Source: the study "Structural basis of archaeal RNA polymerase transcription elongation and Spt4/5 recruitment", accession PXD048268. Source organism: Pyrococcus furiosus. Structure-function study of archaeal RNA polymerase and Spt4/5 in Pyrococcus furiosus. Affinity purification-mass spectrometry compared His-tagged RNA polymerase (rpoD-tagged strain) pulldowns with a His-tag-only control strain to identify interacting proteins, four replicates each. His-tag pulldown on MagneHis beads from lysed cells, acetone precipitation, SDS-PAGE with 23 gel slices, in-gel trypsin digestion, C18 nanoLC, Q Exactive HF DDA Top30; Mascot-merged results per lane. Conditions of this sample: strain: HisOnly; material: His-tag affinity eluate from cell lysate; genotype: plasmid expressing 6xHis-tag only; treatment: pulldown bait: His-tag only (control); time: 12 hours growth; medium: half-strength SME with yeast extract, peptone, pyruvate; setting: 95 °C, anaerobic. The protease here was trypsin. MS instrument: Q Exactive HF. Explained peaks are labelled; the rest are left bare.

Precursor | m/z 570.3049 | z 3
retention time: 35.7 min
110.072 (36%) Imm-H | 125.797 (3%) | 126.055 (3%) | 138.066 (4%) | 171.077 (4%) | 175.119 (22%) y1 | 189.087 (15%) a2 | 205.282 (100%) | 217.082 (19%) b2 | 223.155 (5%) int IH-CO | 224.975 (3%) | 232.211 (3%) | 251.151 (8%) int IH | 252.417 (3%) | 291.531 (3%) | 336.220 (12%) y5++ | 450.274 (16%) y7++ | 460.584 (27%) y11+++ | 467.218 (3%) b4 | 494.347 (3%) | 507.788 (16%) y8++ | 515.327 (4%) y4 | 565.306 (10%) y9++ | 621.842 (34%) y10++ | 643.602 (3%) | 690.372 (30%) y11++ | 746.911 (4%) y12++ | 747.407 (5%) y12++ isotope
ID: SEIHLDDLDRNILR (confidence 99%)
Mods: none
Molecular formula: C72H121N23O25
Precursor error: +1.4 ppm
Bonds covered: 9 of 13
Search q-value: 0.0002
From protein: Uncharacterized HTH-type transcriptional regulator PF0864 (PF0864, Q8U2H1)
Protein positions: 2-15
Species: Pyrococcus furiosus
Neutral mass: 1707.893 Da